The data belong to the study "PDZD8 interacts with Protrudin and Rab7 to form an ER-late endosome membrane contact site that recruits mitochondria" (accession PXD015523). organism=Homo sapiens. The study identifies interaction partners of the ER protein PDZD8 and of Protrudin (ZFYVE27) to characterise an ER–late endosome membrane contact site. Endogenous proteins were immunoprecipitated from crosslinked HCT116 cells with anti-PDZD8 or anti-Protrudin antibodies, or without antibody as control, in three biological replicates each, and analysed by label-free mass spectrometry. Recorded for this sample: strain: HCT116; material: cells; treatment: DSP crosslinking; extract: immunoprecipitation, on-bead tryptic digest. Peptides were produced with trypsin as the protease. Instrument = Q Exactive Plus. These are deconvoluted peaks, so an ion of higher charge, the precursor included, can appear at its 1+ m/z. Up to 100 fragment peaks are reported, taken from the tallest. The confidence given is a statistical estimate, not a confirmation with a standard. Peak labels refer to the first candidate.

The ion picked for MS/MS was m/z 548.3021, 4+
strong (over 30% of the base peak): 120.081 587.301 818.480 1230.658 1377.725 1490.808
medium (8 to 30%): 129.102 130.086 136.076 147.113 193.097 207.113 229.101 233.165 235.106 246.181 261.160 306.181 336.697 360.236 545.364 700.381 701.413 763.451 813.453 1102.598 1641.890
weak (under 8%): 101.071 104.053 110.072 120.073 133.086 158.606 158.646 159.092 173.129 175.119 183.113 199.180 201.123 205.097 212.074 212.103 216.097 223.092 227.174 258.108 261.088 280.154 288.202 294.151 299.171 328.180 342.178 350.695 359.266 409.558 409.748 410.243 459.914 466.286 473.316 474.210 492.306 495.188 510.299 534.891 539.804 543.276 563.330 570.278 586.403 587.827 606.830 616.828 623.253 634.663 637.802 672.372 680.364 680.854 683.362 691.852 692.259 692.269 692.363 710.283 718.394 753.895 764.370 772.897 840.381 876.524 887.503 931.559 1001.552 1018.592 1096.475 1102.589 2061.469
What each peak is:
- y1, 147.113
- y3, 360.236
- y4, 473.316
- y5, 586.403
- y7, 887.503
- y8, 1001.552
- y9, 1102.598
- y11, 1230.658
- y12, 1377.725
- y12^3, 459.914
- y13, 1490.808
- b4, 474.210
- b5, 587.301
- b5^2, 294.151
- b6, 700.381
- b6^2, 350.695
- y1-H2O, 129.102
- y1-NH3, 130.086
- y11-H2O^2, 606.830
- y12-H2O^2, 680.364
- y12-NH3^2, 680.854
- b6-NH3, 683.362
- b6-NH3^2, 342.178
- int(LL-CO), 199.180
- int(FG), 205.097
- int(TN), 216.097
- int(LL), 227.174
- int(IF-CO), 233.165
- int(IF), 261.160
- int(GQL), 299.171
- imm. Q, 101.071
- imm. F, 120.081
- imm. W, 159.092
Proposed peptide: C(cam)KGQLLIFGATNWDLIGRK
Confidence: very high
Alternative assignments: nothing close
Error: +0.6 ppm
Intensity explained: 57%
Bonds covered: 12 of 18
Residues whose order the peaks leave open: C1-Q4, G9-A10, W13-D14, G17-R18